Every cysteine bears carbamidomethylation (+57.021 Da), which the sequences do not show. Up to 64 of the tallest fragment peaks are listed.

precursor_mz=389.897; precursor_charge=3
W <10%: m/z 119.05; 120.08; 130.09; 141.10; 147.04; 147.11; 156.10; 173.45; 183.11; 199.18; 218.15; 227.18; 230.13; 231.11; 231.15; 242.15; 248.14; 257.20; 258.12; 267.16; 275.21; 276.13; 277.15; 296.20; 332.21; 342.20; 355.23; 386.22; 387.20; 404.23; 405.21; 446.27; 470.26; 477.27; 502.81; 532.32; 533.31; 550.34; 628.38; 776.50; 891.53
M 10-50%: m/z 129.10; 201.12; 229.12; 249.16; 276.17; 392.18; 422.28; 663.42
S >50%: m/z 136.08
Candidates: {"YLDLLQFKK": "99%"}
Chemical formula: C57H90N12O14
Backbone bonds with an ion: 8 of 8
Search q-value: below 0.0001
Precursor neutral mass: 1166.669 Da
Stretches of unproven order: none
Annotation:
120.08 imm F
129.10 y1-H2O
130.09 y1-NH3
136.08 imm Y
147.11 y1
199.18 int(LL-CO)
201.12 int(LD-CO)
227.18 int(LL)
229.12 int(LD)
242.15 int(LQ)
248.14 int(QF-CO)
249.16 a2
257.20 y2-H2O
267.16 y4-NH3(2+)
275.21 y2
276.13 int(QF)
276.17 int(FK)
277.15 b2
332.21 y5(2+)
342.20 int(LDL)
355.23 int(LLQ)
392.18 b3
404.23 int(QFK)
422.28 y3
446.27 y7(2+)
470.26 int(DLLQ)
502.81 y8(2+)
532.32 y4-H2O
533.31 y4-NH3
550.34 y4
663.42 y5
776.50 y6
891.53 y7

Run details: The study's record names Sulfurospirillum multivorans and Sulfurospirillum cavolei NBRC 109482. Experimental condition: material: cells; extract: crude extract, short SDS gel cleanup. Proteins were cut into peptides with trypsin. Instrument and fragmentation method: Orbitrap Fusion, HCD.